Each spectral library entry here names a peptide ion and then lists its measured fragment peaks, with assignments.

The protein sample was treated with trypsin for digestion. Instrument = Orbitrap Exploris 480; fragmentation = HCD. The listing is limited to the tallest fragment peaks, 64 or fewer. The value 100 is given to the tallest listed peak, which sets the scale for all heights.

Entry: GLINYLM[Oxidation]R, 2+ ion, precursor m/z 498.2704
101.060=4
110.071=6
113.060=3
115.075=6
120.081=18
123.080=4
127.086=4
129.102=9
130.065=16
130.086=4
132.081=4
136.076=7 "imm(Y)"
143.118=93 "a2"
147.113=6
156.102=5
159.092=18
170.060=4
171.113=31 "b2"
173.128=5
175.119=18 "y1"
183.113=4
187.144=7
197.128=4
199.180=10
200.139=4 "internal-IN-CO"
214.097=7
228.134=17 "internal-IN"
232.140=9
233.165=7
237.123=8
239.175=5
258.157=4 "y2-CH4SO"
261.159=5
262.163=5
284.197=6 "b3"
322.154=12 "y2"
346.175=3
371.240=15 "y3-CH4SO"
384.229=5
391.197=4 "internal-INY"
404.704=4 "y6-NH3²⁺"
413.217=4 "y6²⁺"
435.238=24 "y3"
520.350=4
534.303=25 "y4-CH4SO"
598.301=42 "y4"
621.241=8
622.243=10
631.318=7
648.346=92 "y5-CH4SO"
676.345=5
695.316=11 "y5-NH3"
712.344=100 "y5"
723.312=9
744.404=4
752.336=3
761.430=39 "y6-CH4SO"
767.451=8
808.320=9
808.406=4 "y6-NH3"
825.428=35 "y6"
836.398=6
848.316=6
865.424=5
Conf.: near certain, 99%

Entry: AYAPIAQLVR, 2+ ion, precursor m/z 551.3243
102.055=1
120.081=3
129.102=1
136.076=25 "imm(Y)"
136.082=1
141.102=6 "internal-AP-CO"
147.113=1
169.097=7 "internal-AP"
173.128=3
175.119=7 "y1"
183.149=24 "internal-PI-CO"
201.123=2
207.113=58 "a2"
211.144=10 "internal-PI"
226.481=1
235.108=68 "b2"
249.159=3
272.124=1
274.187=3 "y2"
277.154=1
282.181=6 "internal-API"
294.181=2
306.145=11 "b3"
313.188=1 "internal-IAQ"
353.218=1 "internal-APIA"
387.271=4 "y3"
393.249=1
398.755=69 "y7²⁺"
410.240=2 "internal-PIAQ"
431.177=1
434.274=11 "y8²⁺"
480.224=2
481.279=1
515.330=10 "y4"
520.799=2
523.325=2 "internal-PIAQL"
569.340=1 "y5-NH3"
577.310=2
586.367=53 "y5"
602.306=1
603.308=1
622.392=1 "internal-PIAQLV"
699.451=24 "y6"
716.391=2
724.380=2
779.477=2 "y7-NH3"
785.428=1
796.504=100 "y7"
797.601=1
825.425=5
829.470=1
867.541=33 "y8"
900.454=3
986.486=1
987.487=8
1030.607=1 "y9"
Conf.: near certain, 99%

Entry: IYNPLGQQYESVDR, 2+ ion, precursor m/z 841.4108
110.071=5
120.166=4
129.102=4
136.076=33 "imm(Y)"
143.515=4
175.119=19 "y1"
183.149=18 "internal-PL-CO"
185.165=18
199.181=8
211.144=9 "internal-PL"
212.103=8 "internal-NP"
213.160=8
215.139=3
227.175=5
239.114=7
249.160=49 "a2"
268.166=4 "internal-PLG"
277.155=38 "b2"
278.114=17 "internal-YN"
290.146=7 "y2"
308.160=5
325.187=13 "internal-NPL"
352.198=6
391.198=24 "b3"
396.224=5 "internal-PLGQ"
403.161=5
471.224=3 "b4-NH3"
476.247=15 "y4"
488.251=8 "b4"
584.308=4 "b5-NH3"
605.290=10 "y5"
637.806=6 "y11-NH3²⁺"
646.318=90 "y11²⁺"
678.321=5
686.314=5
694.829=4 "y12-NH3²⁺"
703.339=18 "y12²⁺"
768.352=22 "y6"
770.637=4
770.971=4
775.395=6
848.427=3
879.383=4 "y7-NH3"
896.410=25 "y7"
913.899=4
922.465=5
945.896=5
949.471=4
999.924=4
1024.470=16 "y8"
1031.921=6
1064.465=6 "y9-NH3"
1081.491=95 "y9"
1123.450=5
1155.449=6
1194.577=19 "y10"
1220.565=4
1274.608=4 "y11-NH3"
1291.629=100 "y11"
1330.684=7
1405.671=21 "y12"
1416.637=4
1454.674=3
1579.704=10
Conf.: near certain, 99%

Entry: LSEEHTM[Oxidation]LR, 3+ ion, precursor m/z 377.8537
102.055=7 "imm(E)"
110.071=43 "imm(H)"
129.102=22
136.076=7
146.097=5
147.113=12
169.086=5
173.128=16 "a2"
175.119=22 "y1"
185.165=14
186.124=5
187.144=6
189.087=31 "internal-SE-CO"
199.097=8
201.124=9 "b2"
204.021=6
213.160=5
217.082=32 "internal-SE"
217.133=17
221.128=6
235.039=6
249.099=6 "internal-EH-H2O"
254.660=10
260.197=7
267.111=5 "internal-EH"
288.204=6 "y2"
296.172=5
298.679=12
305.177=16 "y5-CH4SO²⁺"
328.170=12 "y5-H2O²⁺"
337.176=32 "y5²⁺"
346.193=31
348.188=9
360.693=12
369.700=8 "y6-CH4SO²⁺"
371.240=13 "y3-CH4SO"
383.687=6
392.692=25 "y6-H2O²⁺"
401.697=19 "y6²⁺"
414.245=7
416.209=5
425.215=12
435.240=9 "y3"
445.241=5
455.188=6
457.213=15 "y7-H2O²⁺"
461.273=9
466.218=13 "y7²⁺"
468.729=18
472.288=27 "y4-CH4SO"
477.735=65 "y8-CH4SO²⁺"
482.724=6
483.182=7 "internal-SEEH"
500.729=24 "y8-H2O²⁺"
509.240=5
509.734=100 "y8²⁺"
536.286=37 "y4"
543.289=23
596.351=7
609.345=18 "y5-CH4SO"
618.323=8
673.345=20 "y5"
738.389=15 "y6-CH4SO"
802.388=15 "y6"
Conf.: near certain, 99%